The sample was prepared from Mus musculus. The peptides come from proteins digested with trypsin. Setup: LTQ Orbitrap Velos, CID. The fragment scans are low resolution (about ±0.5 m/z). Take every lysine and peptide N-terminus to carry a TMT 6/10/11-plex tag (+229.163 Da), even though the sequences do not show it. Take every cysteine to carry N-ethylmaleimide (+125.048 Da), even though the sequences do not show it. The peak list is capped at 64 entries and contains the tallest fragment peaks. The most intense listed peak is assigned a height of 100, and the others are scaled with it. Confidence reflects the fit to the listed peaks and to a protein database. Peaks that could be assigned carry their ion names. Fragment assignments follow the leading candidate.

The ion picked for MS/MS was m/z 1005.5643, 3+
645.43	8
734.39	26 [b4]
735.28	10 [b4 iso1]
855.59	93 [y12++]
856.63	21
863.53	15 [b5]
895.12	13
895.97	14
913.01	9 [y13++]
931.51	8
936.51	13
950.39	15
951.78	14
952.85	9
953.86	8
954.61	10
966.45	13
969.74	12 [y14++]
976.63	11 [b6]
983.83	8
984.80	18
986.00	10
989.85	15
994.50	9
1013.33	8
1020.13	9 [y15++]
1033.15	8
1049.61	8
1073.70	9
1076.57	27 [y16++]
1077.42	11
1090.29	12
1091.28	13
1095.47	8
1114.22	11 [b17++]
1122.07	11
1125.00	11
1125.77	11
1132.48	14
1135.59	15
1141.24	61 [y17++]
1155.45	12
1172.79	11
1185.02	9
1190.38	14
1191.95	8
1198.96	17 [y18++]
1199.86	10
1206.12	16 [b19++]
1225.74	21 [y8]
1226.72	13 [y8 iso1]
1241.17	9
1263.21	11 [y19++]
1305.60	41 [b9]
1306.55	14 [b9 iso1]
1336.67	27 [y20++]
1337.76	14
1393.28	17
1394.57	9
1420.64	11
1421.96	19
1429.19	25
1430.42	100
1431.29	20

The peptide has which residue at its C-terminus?
Lysine [K].

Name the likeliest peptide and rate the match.
LFEDELTLDNLTRPQLVALCK
Confidence: 99%

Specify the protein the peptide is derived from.
Mitochondrial proton/calcium exchanger protein (Letm1, Q9Z2I0), residues 310 to 330.

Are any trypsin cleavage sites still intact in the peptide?
No missed sites.

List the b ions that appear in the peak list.
b4, b5, b6, b9, b17 and b19.

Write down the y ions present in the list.
y8, y12, y13, y14, y15, y16, y17, y18, y19 and y20.